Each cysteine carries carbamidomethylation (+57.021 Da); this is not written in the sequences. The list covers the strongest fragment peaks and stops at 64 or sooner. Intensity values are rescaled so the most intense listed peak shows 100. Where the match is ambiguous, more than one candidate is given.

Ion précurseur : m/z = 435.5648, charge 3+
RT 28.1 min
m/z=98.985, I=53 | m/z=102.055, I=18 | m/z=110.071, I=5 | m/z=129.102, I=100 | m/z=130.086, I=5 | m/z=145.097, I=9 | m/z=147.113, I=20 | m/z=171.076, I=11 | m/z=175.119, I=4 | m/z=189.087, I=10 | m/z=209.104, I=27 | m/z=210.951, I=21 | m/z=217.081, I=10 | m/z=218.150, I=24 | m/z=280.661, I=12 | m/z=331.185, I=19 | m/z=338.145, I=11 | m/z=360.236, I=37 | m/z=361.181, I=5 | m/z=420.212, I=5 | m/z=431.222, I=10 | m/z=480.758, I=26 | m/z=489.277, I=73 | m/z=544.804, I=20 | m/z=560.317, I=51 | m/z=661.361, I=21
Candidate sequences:
- TDKVAETAEGRK	99%
Chemical formula: C53H93N17O21
Precursor error: -0.5 ppm
Backbone bonds with an ion: 8 of 11
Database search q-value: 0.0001
Protein: Pterin-4-alpha-carbinolamine dehydratase (phhB, Q88EH2)
Species: Pseudomonas putida
Neutral mass: 1303.673 Da
Peaks accounted for: y1 = 147.113, y3 = 360.236, y4 = 489.277, y5 = 560.317, y5++ = 280.661, y6 = 661.361, y6++ = 331.185, y8++ = 431.222, y9++ = 480.758, y10++ = 544.804, b2 = 217.081, y1-H2O = 129.102, y1-NH3 = 130.086, a2 = 189.087, imm. E = 102.055

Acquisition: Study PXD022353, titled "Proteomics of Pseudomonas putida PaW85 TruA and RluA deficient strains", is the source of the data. The biological source of the sample is Pseudomonas putida KT2440. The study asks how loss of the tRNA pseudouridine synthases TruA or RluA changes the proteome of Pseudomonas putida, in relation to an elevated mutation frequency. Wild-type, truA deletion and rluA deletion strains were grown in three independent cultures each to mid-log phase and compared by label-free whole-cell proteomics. enzyme=trypsin. The mass spectrometer was LTQ Orbitrap XL.